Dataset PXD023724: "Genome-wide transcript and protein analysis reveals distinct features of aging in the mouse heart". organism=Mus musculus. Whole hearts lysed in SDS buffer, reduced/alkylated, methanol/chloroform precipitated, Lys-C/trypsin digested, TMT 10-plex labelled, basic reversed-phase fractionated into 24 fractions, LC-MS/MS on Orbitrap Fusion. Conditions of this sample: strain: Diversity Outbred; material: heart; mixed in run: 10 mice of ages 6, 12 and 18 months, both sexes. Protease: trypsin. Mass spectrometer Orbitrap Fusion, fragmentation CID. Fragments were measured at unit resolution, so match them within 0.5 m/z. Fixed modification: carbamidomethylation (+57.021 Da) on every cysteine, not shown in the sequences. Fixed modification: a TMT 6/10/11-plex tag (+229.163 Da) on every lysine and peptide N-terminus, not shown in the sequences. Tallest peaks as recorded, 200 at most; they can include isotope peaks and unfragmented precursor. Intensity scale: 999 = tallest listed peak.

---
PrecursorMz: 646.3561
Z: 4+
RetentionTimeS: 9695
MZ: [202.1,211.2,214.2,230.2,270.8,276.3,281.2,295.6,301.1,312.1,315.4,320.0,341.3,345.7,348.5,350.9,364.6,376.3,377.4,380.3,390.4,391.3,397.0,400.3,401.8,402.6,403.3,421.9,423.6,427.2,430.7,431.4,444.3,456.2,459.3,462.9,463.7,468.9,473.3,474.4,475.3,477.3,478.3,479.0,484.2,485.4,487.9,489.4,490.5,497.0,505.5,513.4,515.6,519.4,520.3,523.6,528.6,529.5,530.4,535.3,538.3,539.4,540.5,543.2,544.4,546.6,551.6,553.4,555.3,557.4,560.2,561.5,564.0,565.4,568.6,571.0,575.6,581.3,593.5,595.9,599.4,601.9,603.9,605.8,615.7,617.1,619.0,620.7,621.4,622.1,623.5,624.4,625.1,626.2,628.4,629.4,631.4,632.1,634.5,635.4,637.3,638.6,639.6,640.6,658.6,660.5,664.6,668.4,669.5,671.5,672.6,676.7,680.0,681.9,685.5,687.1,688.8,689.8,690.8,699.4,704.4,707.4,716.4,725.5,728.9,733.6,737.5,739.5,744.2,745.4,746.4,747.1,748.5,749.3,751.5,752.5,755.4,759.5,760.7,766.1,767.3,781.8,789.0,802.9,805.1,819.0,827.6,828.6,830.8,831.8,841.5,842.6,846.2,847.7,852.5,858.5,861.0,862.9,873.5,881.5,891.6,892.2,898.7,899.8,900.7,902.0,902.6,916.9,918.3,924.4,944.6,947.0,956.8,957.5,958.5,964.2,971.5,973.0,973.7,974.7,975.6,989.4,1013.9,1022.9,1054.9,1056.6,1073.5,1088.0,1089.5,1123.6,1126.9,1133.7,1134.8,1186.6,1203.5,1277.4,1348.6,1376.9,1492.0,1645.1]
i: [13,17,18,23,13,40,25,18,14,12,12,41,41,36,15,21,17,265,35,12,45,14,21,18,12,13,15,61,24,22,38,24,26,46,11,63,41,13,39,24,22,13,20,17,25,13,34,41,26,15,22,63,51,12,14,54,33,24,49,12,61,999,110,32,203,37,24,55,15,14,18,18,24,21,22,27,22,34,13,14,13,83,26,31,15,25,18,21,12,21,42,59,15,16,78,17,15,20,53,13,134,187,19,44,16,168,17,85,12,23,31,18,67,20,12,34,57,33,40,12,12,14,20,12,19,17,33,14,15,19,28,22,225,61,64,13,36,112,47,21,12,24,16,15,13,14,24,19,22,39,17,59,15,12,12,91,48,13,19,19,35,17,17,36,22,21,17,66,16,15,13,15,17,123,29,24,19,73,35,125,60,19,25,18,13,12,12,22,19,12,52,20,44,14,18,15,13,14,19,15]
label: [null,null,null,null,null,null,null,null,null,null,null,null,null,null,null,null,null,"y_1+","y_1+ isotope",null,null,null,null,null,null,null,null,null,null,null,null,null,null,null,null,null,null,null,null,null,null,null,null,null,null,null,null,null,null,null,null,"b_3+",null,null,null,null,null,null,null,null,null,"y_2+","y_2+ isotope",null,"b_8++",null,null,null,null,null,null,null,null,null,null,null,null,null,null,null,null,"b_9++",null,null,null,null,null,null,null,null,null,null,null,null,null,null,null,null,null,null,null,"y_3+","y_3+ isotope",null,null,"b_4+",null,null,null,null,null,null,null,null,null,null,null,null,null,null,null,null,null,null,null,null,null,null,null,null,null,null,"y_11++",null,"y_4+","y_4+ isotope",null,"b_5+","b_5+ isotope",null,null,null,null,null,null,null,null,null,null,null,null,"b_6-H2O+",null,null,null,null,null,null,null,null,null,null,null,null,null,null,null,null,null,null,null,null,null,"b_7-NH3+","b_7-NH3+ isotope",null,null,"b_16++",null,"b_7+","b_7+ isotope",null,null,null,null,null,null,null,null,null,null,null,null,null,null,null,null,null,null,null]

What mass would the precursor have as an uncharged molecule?
The neutral mass is 2581.395 Da, from (m/z − 1.00728) × 4.

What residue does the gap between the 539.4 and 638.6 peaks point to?
Gap of 99.2 observed, consistent with residue mass 99.1 for valine (V).

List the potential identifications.
1. GLLFVTNIDSSDPDQLVYK [0.99]

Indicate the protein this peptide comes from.
Integrin alpha-7 (Itga7, Q61738), residues 268 to 286.